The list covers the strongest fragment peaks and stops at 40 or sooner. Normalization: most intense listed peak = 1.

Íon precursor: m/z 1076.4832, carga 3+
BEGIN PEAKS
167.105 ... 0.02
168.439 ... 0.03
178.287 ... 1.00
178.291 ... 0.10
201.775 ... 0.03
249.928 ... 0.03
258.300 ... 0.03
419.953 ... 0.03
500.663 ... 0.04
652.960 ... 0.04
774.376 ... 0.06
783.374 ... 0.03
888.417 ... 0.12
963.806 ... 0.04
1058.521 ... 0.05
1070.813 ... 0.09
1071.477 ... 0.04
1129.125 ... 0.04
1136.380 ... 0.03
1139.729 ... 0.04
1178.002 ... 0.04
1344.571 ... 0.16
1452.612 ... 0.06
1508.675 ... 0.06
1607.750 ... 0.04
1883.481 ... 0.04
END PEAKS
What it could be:
- YM(ox)HLFSGEVEDQPAVTDM(ox)SNAVDGDLQAR, probability 60%
- other, probability 40%
Assignments: 774.376 is y7; 888.417 is y17^2; 1058.521 is y10; 1070.813 is prec-NH3^3; 1178.002 is b21^2; 1452.612 is b12; 1508.675 is y14; 1607.750 is y15

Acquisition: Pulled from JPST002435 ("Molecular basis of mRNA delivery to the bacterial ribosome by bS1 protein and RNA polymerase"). The sample was taken from Escherichia coli. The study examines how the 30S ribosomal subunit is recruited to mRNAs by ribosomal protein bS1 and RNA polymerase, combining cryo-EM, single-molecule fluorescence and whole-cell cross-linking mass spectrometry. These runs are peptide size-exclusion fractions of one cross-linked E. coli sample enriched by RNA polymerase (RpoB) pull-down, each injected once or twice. Sample details: fraction: peptide SEC fraction 6. Peptides were produced with trypsin as the protease. Instrument = Orbitrap Fusion Lumos; fragmentation = HCD.